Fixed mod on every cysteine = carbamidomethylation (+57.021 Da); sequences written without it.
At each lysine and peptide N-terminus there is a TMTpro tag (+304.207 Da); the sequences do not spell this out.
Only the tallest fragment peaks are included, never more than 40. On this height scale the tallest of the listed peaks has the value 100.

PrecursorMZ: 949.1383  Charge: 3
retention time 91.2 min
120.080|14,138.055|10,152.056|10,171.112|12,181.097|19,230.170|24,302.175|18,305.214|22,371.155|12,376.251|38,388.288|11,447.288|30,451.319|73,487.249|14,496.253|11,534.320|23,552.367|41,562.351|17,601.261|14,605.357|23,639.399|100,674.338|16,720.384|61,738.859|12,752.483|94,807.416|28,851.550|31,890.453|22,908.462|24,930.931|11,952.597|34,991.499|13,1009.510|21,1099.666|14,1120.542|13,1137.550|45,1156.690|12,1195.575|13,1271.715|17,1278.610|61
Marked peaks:
mz,ion
451.32,y1 +K
552.37,y2 +T
639.40,y3 +S
752.48,y4 +L
851.55,y5 +V
952.60,y6 +T
1099.67,y7 +F
1156.69,y8 +G
1271.72,y9 +D
376.25,b1 +A
447.29,b2 +A
534.32,b3 +S
605.36,b4 +A
720.38,b5 +D
807.42,b6 +S
908.46,b7 +T
1009.51,b8 +T
1195.58,b10 +EG
890.45,b7-H2O
991.50,b8-H2O
1120.54,b9-H2O
1278.61,b11-H3PO4
371.16,internal PTDG
120.08,immonium F
305.21,cleaved tag
ID: AASADSTTEGT[+79.9663]PTDGFTVLSTK
Probability correct: 90%
Other candidates: AASADSTTEGTPT[+79.9663]DGFTVLSTK (5%)
The peaks do not settle the modification site.
Formula: C106[13C]14H196N25[15N]4O47P; Monoisotopic mass: 2844.3927 Da; Error: +0.1 ppm; Matched intensity: 77%; Cleavages seen: 18 of 21; Protein's organism: Mus musculus; Residues whose order the peaks leave open: E9-G10, T11-T13

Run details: The sample derives from Mus musculus. Recorded for this sample: material: chondrocytes; extract: phosphopeptide enriched (Fe-NTA); fraction: 08. Protein digestion was performed with trypsin. Instrument: Orbitrap Fusion Lumos.